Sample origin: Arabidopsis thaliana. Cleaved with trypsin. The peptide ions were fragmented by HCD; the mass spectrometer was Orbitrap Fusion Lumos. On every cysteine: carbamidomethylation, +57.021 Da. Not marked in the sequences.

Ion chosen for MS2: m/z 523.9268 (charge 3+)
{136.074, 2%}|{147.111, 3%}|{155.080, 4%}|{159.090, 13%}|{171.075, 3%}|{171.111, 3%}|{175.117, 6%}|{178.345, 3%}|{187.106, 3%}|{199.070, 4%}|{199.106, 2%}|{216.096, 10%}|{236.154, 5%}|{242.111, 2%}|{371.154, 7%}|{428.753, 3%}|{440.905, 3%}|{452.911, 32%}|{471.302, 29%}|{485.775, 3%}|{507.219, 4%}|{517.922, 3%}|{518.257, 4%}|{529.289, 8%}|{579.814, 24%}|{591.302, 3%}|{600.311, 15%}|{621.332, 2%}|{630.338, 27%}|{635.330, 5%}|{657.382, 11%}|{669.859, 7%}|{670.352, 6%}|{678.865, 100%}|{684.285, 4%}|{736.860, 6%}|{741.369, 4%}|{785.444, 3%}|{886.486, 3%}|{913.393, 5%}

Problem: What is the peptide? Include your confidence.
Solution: PGSEPSETQWPAKR (0.99)

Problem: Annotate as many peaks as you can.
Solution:
b2	155.08
Imm-W	159.09
y1	175.12
y4++	236.15
b3	242.11
b4	371.15
y4	471.30
p-H2O+++	517.92
p-NH3+++	518.26
y10-H2O++	591.30
y10++	600.31
y5	657.38
b7	684.29
y13++	736.86
y6	785.44
y7	886.49
b9	913.39

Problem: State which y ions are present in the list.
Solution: y1, y4, y5, y6, y7, y10 and y13.

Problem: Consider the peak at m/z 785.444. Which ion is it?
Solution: What appears at m/z 785.444 is y6, namely the last 6 residues (QWPAKR), charge 1+.

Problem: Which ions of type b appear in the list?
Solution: b2, b3, b4, b7 and b9.